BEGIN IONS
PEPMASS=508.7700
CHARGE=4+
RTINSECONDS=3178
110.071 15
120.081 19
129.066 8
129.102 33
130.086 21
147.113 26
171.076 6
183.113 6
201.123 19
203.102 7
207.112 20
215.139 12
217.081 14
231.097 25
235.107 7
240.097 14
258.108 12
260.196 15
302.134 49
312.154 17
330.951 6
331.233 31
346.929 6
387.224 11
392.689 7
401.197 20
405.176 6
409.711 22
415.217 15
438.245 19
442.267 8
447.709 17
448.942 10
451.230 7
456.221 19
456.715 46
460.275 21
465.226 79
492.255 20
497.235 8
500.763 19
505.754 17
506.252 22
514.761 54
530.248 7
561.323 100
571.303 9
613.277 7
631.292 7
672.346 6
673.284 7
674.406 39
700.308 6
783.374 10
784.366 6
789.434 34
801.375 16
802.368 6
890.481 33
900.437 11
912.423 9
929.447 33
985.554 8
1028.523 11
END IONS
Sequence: KTAHSFEQVLTDITEAIK with an M+1 precursor
Reliability: fairly confident
Mods: none
Chemical formula: C90H147N23O30
Calculated monoisotopic mass: 2030.0684 Da
Residues whose order the peaks leave open: K1-H4, S5-F6
Matched peaks: [(147.113, "y1"), (260.196, "y2"), (331.233, "y3"), (460.275, "y4"), (561.323, "y5"), (674.406, "y6"), (789.434, "y7"), (890.481, "y8"), (438.245, "b4"), (672.346, "b6"), (401.197, "b7^2"), (929.447, "b8"), (465.226, "b8^2"), (1028.523, "b9"), (514.761, "b9^2"), (571.303, "b10^2"), (129.102, "y1-H2O"), (130.086, "y1-NH3"), (442.267, "y4-H2O"), (985.554, "y9-H2O"), (783.374, "b7-H2O"), (784.366, "b7-NH3"), (912.423, "b8-NH3"), (456.221, "b8-H2O^2"), (456.715, "b8-NH3^2"), (505.754, "b9-H2O^2"), (506.252, "b9-NH3^2"), (203.102, "TE-CO internal"), (207.112, "SF-CO internal"), (215.139, "LT internal"), (217.081, "TD internal"), (231.097, "TE internal"), (235.107, "SF internal"), (240.097, "EQ-H2O internal"), (258.108, "EQ internal"), (302.134, "TEA internal"), (405.176, "FEQ internal"), (415.217, "ITEA internal"), (110.071, "imm(H)"), (120.081, "imm(F)")]

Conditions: Taxonomy: Homo sapiens. Enzyme used for proteolysis: trypsin. Precursor fragmentation: HCD.